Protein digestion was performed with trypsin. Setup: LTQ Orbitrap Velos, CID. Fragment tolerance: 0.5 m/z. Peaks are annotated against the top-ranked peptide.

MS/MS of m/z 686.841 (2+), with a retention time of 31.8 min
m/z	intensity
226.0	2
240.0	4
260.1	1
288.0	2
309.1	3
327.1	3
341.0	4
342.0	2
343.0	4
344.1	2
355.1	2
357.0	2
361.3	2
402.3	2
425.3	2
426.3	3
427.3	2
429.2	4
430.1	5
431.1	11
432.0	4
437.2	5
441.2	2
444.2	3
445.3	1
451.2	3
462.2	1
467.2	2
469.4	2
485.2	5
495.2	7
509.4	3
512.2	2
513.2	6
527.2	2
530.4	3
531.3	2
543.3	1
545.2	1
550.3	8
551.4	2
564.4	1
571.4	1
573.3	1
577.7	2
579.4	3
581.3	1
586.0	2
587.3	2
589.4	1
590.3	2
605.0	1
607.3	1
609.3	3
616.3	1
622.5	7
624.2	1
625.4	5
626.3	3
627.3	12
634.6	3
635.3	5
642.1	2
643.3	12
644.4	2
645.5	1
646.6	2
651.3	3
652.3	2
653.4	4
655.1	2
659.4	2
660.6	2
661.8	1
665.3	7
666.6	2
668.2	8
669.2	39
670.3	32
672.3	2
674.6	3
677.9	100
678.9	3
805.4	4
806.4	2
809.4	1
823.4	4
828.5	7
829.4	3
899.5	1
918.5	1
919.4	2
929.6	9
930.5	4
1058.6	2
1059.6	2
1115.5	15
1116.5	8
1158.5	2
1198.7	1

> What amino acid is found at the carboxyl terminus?
Arginine, R.

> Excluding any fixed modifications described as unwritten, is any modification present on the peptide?
None to report.

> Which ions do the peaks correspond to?
y3 +YVR = 437.2; y4 +I = 550.3; y5 +D = 665.3; y6 +Y = 828.5; y7 +T = 929.6; y9 +GE = 1115.5; y10^2 +K = 622.5; b4 = 444.2; b7 +TYD = 823.4; b2-H2O = 240.0; b4-H2O = 426.3; b7-H2O = 805.4; precursor-H2O^2 = 677.9; y4 isotope = 551.4; y6 isotope = 829.4; y7 isotope = 930.5; y9 isotope = 1116.5

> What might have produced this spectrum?
EKGETYDIYVR (confidence 99%)